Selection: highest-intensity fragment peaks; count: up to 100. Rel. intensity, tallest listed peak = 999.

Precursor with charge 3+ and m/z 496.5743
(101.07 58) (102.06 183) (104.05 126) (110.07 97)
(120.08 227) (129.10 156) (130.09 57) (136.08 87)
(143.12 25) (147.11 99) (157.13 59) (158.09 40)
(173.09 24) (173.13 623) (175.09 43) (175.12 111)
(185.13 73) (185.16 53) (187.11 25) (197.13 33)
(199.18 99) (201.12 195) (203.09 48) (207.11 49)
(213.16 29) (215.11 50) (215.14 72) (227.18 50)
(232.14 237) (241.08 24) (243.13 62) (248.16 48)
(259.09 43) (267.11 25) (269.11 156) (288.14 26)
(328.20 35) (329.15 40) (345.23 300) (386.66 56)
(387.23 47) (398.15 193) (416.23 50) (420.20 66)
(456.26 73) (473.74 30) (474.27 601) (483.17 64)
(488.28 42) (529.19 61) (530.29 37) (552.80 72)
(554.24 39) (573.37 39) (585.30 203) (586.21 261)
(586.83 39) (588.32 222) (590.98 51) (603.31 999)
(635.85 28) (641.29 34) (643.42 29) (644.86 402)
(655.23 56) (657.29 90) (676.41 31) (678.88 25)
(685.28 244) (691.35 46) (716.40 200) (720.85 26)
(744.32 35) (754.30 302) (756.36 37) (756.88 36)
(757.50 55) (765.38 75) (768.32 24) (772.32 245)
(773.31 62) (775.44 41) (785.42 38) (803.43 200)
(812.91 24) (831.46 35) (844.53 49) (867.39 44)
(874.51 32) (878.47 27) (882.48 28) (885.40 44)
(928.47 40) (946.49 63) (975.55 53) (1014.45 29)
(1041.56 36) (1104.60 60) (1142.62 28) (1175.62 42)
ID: MHEMGVSLEELGR, very high
Intensity explained: 63%
Organism: Nitratidesulfovibrio vulgaris
Residues whose order the peaks leave open: M1-H2
Peaks accounted for: immonium E (102.06), immonium M (104.05), immonium H (110.07), y1-17 (158.09), int(SL-28) (173.13), y1 (175.12), int(VS) (187.11), int(SL) (201.12), y2-17 (215.11), int(LE-28) (215.14), y2 (232.14), int(EE-18) (241.08), int(LE) (243.13), int(EE) (259.09), int(HE) (267.11), b2 (269.11), y3-17 (328.20), y3 (345.23), b7^2+ (386.66), b3 (398.15), y4-18 (456.26), y4 (474.27), b4 (529.19), y5-18 (585.30), b5 (586.21), y5 (603.31), a6 (657.29), b6 (685.28), y6 (716.40), a7 (744.32), b7-18 (754.30), b7 (772.32), y7-18 (785.42), y7 (803.43), b8-18 (867.39), b8 (885.40), b9 (1014.45)

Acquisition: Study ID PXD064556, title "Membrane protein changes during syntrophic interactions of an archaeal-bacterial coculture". Organisms in this study: Nitratidesulfovibrio vulgaris str. Hildenborough and Methanococcus maripaludis S2. The sample: material: whole cells; medium: CCMA medium, anaerobic, 37 °C; time: stationary phase. Digestion: trypsin. Acquisition details: instrument Orbitrap Exploris 480, fragmentation HCD.